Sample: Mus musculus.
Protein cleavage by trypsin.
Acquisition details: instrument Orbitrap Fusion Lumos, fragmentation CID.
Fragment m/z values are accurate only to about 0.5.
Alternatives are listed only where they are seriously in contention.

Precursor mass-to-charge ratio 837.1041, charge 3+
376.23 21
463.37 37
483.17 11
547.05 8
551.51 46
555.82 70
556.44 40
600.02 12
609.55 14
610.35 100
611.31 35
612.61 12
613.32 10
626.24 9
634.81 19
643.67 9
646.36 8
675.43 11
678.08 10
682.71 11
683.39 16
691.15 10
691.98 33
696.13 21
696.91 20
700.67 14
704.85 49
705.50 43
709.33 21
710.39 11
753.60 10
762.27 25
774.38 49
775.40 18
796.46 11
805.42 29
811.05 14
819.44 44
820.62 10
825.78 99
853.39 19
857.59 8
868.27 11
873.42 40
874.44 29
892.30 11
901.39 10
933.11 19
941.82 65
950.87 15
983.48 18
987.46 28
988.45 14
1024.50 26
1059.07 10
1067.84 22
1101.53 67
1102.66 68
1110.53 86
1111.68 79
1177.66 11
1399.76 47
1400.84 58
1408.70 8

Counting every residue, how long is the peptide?
19 residues.

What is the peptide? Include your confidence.
[+229.1629]-TAC[+57.0215]LVVNNPSNPC[+57.0215]GSVFSK[+229.1629] [secure, 99%]

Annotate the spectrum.
376.23 y1, 463.37 y2, 555.82 y8^2+, 600.02 b9^2+, 610.35 y3, 611.31 y3 isotope, 675.43 b4, 700.67 b11^2+, 704.85 y11^2+, 709.33 y4, 710.39 y4 isotope, 762.27 y12^2+, 774.38 b5, 775.40 b5 isotope, 796.46 y5, 853.39 y6, 857.59 b14^2+, 868.27 y14^2+, 873.42 b6, 901.39 b15^2+, 950.87 b16^2+, 987.46 b7, 988.45 b7 isotope, 1024.50 b17^2+, 1101.53 b8, 1110.53 y8, 1399.76 b11, 1408.70 y11

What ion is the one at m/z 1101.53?
For m/z 1101.53, the assignment is b8: the first 8 residues (TACLVVNN), charge 1+.